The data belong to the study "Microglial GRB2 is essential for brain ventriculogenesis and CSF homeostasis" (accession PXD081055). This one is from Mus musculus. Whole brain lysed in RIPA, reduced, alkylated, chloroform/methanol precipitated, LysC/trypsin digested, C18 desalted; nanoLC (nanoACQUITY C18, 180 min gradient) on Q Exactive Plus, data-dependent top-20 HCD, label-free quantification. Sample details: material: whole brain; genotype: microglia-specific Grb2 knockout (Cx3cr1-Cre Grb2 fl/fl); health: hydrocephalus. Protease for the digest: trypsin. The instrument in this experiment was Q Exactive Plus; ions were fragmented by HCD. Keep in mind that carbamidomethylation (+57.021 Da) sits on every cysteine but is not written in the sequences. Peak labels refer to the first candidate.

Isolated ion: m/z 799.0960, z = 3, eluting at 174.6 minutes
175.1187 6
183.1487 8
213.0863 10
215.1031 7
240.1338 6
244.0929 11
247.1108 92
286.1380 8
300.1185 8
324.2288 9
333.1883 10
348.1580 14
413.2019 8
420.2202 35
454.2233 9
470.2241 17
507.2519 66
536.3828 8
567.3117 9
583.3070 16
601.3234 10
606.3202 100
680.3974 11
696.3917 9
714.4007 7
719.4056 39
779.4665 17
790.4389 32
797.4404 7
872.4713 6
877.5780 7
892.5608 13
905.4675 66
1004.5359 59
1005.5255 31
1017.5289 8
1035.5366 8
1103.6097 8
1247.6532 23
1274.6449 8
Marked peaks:
y1: 175.1187
b2-H2O: 213.0863
internal-VD: 215.1031
internal-VDA: 286.1380
b3-H2O: 300.1185
y3: 333.1883
b4-H2O: 413.2019
y4: 420.2202
b5-H2O: 470.2241
y5: 507.2519
b6-H2O: 583.3070
b6: 601.3234
y6: 606.3202
b7-H2O: 696.3917
b7: 714.4007
y7: 719.4056
y8: 790.4389
b8-H2O: 797.4404
b9: 872.4713
y9: 905.4675
y10: 1004.5359
b10-H2O: 1017.5289
b10: 1035.5366
y11: 1103.6097
y13: 1247.6532
Leading candidate: ETSLGLLTGYLGSVVDAIVSSTGR
How sure: 99%
Modified residues: none
Chemical formula: C104H175N27O37
Cleavages seen: 15 of 23
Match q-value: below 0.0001
Protein match: RasGAP-activating-like protein 1 (Rasal1, Q9Z268)
Species: Mus musculus
Precursor neutral mass: 2394.266 Da
Residues whose order the peaks leave open: E1-L6, T8-G9, G12-S13, T22-G23